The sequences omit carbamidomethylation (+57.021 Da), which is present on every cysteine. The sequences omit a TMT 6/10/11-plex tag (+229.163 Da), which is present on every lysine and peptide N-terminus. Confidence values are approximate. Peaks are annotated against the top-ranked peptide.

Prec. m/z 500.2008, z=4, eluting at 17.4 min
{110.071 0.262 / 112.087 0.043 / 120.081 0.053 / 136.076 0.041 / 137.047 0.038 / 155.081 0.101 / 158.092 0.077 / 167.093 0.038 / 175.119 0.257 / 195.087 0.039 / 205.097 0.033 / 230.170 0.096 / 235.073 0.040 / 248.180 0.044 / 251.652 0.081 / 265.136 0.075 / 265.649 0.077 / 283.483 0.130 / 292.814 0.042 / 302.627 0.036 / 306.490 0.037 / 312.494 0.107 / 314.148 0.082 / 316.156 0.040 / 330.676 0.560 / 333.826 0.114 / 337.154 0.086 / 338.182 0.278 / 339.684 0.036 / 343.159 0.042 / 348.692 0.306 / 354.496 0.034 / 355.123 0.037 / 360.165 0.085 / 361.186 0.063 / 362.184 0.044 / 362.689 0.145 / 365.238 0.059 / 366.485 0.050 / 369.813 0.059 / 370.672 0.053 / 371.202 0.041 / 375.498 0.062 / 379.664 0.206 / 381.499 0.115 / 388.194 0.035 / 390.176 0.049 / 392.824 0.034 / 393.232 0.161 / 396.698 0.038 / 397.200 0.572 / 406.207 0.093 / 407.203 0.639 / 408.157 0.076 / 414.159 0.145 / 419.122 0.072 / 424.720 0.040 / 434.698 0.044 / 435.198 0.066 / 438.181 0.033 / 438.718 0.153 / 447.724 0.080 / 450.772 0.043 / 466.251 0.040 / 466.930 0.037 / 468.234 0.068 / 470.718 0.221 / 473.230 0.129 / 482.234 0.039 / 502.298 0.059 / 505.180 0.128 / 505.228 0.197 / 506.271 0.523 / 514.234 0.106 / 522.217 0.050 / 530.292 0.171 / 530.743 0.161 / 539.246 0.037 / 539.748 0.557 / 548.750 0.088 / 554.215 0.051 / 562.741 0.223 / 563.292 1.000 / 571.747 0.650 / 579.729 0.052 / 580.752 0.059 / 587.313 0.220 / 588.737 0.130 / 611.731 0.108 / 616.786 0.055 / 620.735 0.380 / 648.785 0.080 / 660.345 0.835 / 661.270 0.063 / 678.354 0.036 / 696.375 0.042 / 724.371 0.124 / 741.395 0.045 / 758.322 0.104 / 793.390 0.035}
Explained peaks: imm H 110.071, imm R-NH3 112.087, imm Y 136.076, PG internal 155.081, y1-NH3 158.092, HG-CO internal 167.093, y1 175.119, HG internal 195.087, intact tag 230.170, M(+15.99)S internal 235.073, b2++ 265.649, y4++ 302.627, y6-H3PO4++ 330.676, y2 338.182, b4++ 362.689, a1 365.238, y6++ 379.664, b1 393.232, b5-H3PO4++ 397.200, y3-H3PO4 407.203, b8+++ 414.159, b6-H3PO4++ 470.718, a2 502.298, y3 505.180, y9-H3PO4++ 505.228, y4-H3PO4 506.271, b7-H3PO4++ 514.234, b2 530.292, y9++ 554.215, y5-H3PO4 563.292, b8-H3PO4++ 571.747, b3 587.313, b8-H2O++ 611.731, b8++ 620.735, b10-H3PO4++ 648.785, y6-H3PO4 660.345, y5 661.270, a4 696.375, b4 724.371, y6 758.322, b5-H3PO4 793.390
Match: YHGHS(+79.97)M(+15.99)SDPGVS(+79.97)YR
Conf.: 95%
Runners-up: none
PTMs: phosphorylation on S5, oxidation on M6 and phosphorylation on S12 | Intensity explained: 66% | Bonds covered: 11 of 13 | Neutral mass: 1996.774 Da

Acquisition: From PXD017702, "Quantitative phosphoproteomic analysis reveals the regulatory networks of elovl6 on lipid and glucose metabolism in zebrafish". Sample species: Danio rerio. The study asks how loss of the fatty acid elongase elovl6 rewires lipid and glucose metabolism in zebrafish liver. Livers of wild-type and elovl6 knockout fish (three fish pooled per sample, three samples per genotype) were analysed by transcriptomics, TMT proteomics and TMT phosphoproteomics. These runs are high-pH fractions of one TMT-labelled, phosphopeptide-enriched pool holding both genotypes. Recorded for this sample: material: liver; extract: IMAC phosphopeptide enrichment; tmt mix: wild type and elovl6 knockout livers. Cleavage enzyme: trypsin. Acquisition: HCD on Q Exactive Plus.